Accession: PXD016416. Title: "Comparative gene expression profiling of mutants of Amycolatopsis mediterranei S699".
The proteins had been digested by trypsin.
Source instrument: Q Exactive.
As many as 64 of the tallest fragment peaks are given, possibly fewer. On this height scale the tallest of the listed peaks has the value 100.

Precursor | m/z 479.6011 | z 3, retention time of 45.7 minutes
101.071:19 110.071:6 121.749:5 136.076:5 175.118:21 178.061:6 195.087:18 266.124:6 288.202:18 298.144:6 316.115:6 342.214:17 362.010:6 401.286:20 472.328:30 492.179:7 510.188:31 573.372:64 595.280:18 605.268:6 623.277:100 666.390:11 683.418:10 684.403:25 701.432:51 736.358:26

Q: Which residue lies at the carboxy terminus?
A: R, arginine.

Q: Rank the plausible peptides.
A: GHAEDLLQTALLR
Conf.: very high, 99%
Other possibilities: none

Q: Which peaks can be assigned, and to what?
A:
b6 623.28
y5 573.37
y6 701.43
b5 510.19
y4 472.33
b7 736.36
y6-NH3 684.40
y1 175.12
y3 401.29
imm Q 101.07
a6 595.28
y2 288.20
b2 195.09
y6-H2O(2+) 342.21
y6-H2O 683.42
b5-H2O 492.18
b6-H2O 605.27
imm H 110.07
b3 266.12
int. AED 316.12

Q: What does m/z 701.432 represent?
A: m/z 701.432 = y6; the last 6 residues (QTALLR), charge 1+.

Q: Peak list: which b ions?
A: b2, b3, b5, b6 and b7.

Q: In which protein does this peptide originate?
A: ECF subfamily RNA polymerase sigma-24 factor (RAM_07345, A0A9R0NSU7), residues 22 to 34.